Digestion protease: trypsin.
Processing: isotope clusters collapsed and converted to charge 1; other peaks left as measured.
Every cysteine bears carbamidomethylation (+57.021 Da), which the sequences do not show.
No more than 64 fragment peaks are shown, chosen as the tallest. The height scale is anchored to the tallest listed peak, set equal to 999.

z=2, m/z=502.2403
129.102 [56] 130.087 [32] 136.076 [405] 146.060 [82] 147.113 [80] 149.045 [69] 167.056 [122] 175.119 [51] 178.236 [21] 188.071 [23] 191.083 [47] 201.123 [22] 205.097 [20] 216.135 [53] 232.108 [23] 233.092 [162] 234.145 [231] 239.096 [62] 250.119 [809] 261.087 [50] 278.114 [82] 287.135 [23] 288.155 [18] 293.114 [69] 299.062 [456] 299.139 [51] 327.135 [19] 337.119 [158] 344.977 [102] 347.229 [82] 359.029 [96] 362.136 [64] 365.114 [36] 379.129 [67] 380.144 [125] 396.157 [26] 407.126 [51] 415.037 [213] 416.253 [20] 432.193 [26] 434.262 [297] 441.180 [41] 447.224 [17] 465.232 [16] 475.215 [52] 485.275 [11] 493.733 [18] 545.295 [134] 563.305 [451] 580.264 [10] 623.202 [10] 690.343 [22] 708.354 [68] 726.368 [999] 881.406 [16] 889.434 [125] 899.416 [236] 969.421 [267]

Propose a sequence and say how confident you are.
NYYESLSK (0.99)

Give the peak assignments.
y1	147.113
y2	234.145
y3	347.229
y4	434.262
y5	563.305
y6	726.368
y7	889.434
b2	278.114
b3	441.180
y1-H2O	129.102
y1-NH3	130.087
y2-H2O	216.135
y4-H2O	416.253
y5-H2O	545.295
y6-H2O	708.354
b2-NH3	261.087
a2	250.119
precursor-NH3^2	493.733
SL internal	201.123
SLS internal	288.155
YE internal	293.114
YY-CO internal	299.139
YY internal	327.135
YES-H2O internal	362.136
YES internal	380.144
immonium Y	136.076

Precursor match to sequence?
The expected m/z is 502.2402, making the error +0.2 ppm.

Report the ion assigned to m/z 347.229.
The signal at m/z 347.229 is annotated y3: the last 3 residues (LSK), charge 1+.